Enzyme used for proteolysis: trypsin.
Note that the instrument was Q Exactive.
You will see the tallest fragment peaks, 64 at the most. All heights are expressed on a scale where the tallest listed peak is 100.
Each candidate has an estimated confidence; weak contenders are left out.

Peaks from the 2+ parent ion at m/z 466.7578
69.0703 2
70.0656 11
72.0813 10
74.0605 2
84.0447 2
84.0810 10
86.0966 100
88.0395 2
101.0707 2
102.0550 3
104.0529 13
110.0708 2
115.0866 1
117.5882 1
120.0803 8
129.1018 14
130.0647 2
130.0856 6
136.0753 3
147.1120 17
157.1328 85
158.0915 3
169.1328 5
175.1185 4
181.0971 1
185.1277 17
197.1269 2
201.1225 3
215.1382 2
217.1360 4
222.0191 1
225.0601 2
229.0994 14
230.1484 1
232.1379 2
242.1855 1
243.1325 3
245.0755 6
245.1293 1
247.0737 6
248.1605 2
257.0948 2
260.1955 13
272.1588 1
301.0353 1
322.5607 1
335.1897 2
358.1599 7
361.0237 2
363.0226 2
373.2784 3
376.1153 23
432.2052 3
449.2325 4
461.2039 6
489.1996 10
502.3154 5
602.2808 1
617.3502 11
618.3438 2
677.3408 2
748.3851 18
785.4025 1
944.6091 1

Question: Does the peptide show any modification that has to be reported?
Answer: Yes, this peptide has deamidation on Q5.

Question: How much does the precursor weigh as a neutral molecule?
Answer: Taking the proton mass 1.00728 off the m/z and then multiplying by 2 gives 931.501 Da.

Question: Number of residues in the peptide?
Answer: 8 residues.

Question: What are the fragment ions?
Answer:
- y1 +K, 147.1120
- y2 +I, 260.1955
- y3 +I, 373.2784
- y4 +Q[Deamidated], 502.3154
- y5 +D, 617.3502
- y6 +M, 748.3851
- b2 +AL, 185.1277
- y1-H2O, 129.1018
- y1-NH3, 130.0856
- y2-H2O, 242.1855
- a2, 157.1328
- internal-Q[Deamidated]I-CO, 215.1382
- internal-LM-CO, 217.1360
- internal-Q[Deamidated]I, 243.1325
- internal-DQ[Deamidated], 245.0755
- internal-LM, 245.1293
- internal-MD, 247.0737
- internal-DQ[Deamidated]I, 358.1599
- internal-MDQ[Deamidated], 376.1153
- internal-LMDQ[Deamidated], 489.1996
- immonium K-NH3, 84.0810
- immonium L/I, 86.0966
- immonium D, 88.0395
- immonium M, 104.0529

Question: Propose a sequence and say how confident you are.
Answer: ALMDQ[Deamidated]IIK (99%)